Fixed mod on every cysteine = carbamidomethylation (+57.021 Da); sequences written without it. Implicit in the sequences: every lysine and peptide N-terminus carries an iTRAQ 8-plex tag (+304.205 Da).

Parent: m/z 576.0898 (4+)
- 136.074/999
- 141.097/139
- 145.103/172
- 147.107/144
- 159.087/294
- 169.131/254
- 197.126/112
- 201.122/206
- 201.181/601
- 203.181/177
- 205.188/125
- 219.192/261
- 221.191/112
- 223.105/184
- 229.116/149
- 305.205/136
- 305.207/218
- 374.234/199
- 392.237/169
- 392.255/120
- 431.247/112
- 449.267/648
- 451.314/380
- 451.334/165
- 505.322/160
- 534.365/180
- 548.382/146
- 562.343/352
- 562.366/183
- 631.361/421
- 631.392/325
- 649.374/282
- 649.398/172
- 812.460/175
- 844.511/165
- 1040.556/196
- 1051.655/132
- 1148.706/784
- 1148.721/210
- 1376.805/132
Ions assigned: [(451.314, "y1 +K"), (1051.655, "y6"), (1148.706, "y7 +P"), (631.392, "y8 2+ +I"), (1376.805, "y9 +D"), (392.237, "b1 +S"), (449.267, "b2 +G"), (562.343, "b3 +I"), (649.374, "b4 +S"), (812.460, "b5 +Y"), (1040.556, "b7 +ID"), (431.247, "b2-H2O"), (631.361, "b4-H2O"), (534.365, "a3"), (169.131, "int(PV-CO)"), (197.126, "int(PV)"), (201.122, "int(IS)"), (229.116, "int(ID)"), (136.074, "Y immonium")]
Proposed peptide: SGISYIDIPVTFRPK - confident
Mods: only the fixed ones; Elemental formula: C93[13C]14H173N25[15N]2O28; Calculated monoisotopic mass: 2300.3354 Da; Precursor mass error: -2.3 ppm; Neutral mass: 2300.330 Da

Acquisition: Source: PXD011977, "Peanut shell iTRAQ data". organism=Arachis hypogaea. Proteomic identification and quantitation of peanut shells under different treatment conditions. Samples were iTRAQ-labelled, pooled into two multiplexed sets, and each set was separated into high-pH reversed-phase fractions analysed by LC-MS/MS. Sample details: run type: fraction series; material: shell; extract: high-pH reversed-phase peptide fraction; itraq channels: mixed treatment conditions. Protease for the digest: trypsin. The instrument in this experiment was TripleTOF 5600.